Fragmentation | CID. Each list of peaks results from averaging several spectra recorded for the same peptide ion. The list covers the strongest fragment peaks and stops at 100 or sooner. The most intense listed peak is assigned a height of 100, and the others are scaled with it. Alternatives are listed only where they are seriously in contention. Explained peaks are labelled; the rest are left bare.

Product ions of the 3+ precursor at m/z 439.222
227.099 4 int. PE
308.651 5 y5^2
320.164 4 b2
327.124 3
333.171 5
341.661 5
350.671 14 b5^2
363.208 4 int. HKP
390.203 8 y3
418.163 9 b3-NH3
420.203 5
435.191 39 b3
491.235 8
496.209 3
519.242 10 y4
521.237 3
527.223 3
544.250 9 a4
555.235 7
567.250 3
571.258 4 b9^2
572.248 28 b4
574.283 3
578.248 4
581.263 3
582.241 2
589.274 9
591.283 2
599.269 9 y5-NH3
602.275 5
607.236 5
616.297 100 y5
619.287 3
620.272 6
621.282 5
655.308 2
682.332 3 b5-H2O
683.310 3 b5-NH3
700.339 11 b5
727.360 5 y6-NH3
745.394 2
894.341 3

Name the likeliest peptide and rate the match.
RYDHKPESQR
Assignment confidence: confident, 99%
Could also be: none in contention

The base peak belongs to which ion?
m/z 616.297: y5, the last 5 residues (PESQR), charge 1+.

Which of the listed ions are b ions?
b2, b3, b4, b5 and b9.

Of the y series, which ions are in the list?
y3, y4 and y5.

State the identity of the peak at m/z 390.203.
The signal at m/z 390.203 corresponds to y3, namely the last 3 residues (SQR), charge 1+.